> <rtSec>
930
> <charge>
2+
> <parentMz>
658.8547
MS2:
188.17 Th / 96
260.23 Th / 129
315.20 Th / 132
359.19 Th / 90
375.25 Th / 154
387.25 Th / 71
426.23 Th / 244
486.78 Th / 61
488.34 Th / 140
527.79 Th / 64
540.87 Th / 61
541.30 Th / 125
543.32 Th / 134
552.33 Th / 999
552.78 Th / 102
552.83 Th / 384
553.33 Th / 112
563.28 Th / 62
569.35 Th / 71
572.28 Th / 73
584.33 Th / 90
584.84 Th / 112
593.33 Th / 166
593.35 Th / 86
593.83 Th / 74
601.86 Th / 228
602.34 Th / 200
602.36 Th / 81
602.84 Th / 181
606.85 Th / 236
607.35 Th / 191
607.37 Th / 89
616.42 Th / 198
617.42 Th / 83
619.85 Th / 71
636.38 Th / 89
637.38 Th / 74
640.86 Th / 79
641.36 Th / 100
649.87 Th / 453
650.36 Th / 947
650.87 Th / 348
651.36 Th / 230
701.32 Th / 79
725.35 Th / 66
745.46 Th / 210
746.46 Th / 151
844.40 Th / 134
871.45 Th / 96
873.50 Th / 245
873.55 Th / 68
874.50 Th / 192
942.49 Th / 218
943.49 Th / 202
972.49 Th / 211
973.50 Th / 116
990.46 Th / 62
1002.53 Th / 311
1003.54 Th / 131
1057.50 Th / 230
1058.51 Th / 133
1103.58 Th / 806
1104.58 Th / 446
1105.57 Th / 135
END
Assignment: NVTEQEKIDKL
Conf.: 0.99
Molecular formula: C56H97N15O21
Share of listed intensity explained: 47%
Backbone bonds with an ion: 9 of 10
Fragment ions: 260.23 y2, 315.20 b3, 375.25 y3, 426.23 b4-18, 488.34 y4, 552.33 y9^2, 572.28 b5, 601.86 y10^2, 616.42 y5, 617.42 y5 iso1, 649.87 parent-18^2, 701.32 b6, 745.46 y6, 873.50 y7, 942.49 b8, 1002.53 y8, 1003.54 y8 iso1, 1057.50 b9, 1058.51 b9 iso1, 1103.58 y9, 1104.58 y9 iso1

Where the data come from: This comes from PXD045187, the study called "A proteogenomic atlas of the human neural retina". The sample analysed here came from Homo sapiens. Sample conditions: material: neural retina; clinical group: healthy (no visual impairment). Digestion was done with chymotrypsin. Instrument: timsTOF Pro 2. The fragment scans are low resolution (about ±0.5 m/z).